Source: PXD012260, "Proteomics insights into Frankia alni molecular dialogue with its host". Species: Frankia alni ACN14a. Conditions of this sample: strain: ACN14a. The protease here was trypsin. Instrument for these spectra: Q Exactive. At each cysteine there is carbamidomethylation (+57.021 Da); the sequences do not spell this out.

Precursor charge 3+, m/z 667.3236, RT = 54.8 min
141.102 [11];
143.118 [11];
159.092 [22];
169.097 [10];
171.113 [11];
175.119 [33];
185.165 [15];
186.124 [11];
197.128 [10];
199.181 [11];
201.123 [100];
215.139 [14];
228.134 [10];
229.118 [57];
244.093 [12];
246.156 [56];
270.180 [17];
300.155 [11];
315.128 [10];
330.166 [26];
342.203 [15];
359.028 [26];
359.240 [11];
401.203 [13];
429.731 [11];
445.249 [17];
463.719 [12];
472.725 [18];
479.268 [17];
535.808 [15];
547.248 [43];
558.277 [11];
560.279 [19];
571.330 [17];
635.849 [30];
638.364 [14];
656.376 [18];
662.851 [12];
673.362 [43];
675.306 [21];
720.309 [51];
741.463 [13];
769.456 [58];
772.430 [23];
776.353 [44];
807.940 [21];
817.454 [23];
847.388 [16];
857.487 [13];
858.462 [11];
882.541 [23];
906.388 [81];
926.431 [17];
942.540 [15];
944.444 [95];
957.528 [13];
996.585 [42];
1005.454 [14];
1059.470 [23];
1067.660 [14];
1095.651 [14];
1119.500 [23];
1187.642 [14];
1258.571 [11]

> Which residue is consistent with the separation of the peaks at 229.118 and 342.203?
The difference is 113.085, which corresponds to leucine or isoleucine (L/I), residue mass 113.084.

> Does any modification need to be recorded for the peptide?
No reportable modification.

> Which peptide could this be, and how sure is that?
DIITDLAAQDPATQGEDAR
Reliability: 99%

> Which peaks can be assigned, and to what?
y1 175.12, a2 201.12, b2 229.12, y2 246.16, int DLA 300.16, int AQD 315.13, int ITD 330.17, b3 342.20, int TDLA 401.20, y9-H2O^2 463.72, y9^2 472.73, y5 547.25, b5 558.28, y6 675.31, y7 776.35, y8 847.39, y9-H2O 926.43, y9 944.44, y10 1059.47, y12 1258.57

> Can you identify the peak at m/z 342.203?
What appears at m/z 342.203 is b3, namely the first 3 residues (DII), charge 1+.

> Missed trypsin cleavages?
There are none.

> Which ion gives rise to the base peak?
The peak at m/z 201.123 comes from a2, that is, the first 2 residues (DI), charge 1+, minus CO.